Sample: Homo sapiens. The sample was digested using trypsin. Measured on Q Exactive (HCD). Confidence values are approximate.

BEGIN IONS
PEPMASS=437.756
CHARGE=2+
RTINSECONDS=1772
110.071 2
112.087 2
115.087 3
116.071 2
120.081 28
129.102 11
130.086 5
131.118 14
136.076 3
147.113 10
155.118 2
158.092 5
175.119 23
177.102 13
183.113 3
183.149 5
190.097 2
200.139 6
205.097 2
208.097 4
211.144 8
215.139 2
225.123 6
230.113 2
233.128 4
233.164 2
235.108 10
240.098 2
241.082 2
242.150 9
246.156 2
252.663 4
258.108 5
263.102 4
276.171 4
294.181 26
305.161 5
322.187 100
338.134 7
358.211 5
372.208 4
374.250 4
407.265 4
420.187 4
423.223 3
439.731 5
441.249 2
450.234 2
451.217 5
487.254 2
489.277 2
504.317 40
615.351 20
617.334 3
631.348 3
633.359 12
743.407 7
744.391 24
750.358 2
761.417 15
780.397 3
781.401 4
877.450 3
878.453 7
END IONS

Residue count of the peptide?
Its length is 7 residues.

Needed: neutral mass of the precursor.
The expression (m/z − 1.00728) × 2 evaluates to 873.497 Da.

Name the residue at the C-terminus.
That is lysine (K).

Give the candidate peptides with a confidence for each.
1. IQEPLFK, probability 99%

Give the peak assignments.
{"immonium F": 120.081, "y1-H2O+": 129.102, "y1-NH3+": 130.086, "y1+": 147.113, "int PL-CO": 183.149, "int PL": 211.144, "b2-NH3+": 225.123, "int QE-CO": 230.113, "int QE-H2O": 240.098, "b2+": 242.150, "y4++": 252.663, "int QE": 258.108, "y2-H2O+": 276.171, "y2+": 294.181, "int PLF": 358.211, "y6-H2O++": 372.208, "y3+": 407.265, "b4-H2O+": 450.234, "b4-NH3+": 451.217, "int EPLF": 487.254, "y4+": 504.317, "y5-H2O+": 615.351, "y5+": 633.359, "y6-H2O+": 743.407, "y6-NH3+": 744.391, "y6+": 761.417}

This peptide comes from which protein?
Serine/threonine-protein phosphatase 2A 56 kDa regulatory subunit beta isoform (PPP2R5B, Q15173), residues 354 to 360 (other genes whose proteins hold it: 1).

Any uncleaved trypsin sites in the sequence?
No site was missed.

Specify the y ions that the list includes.
y1, y2, y3, y4, y5 and y6.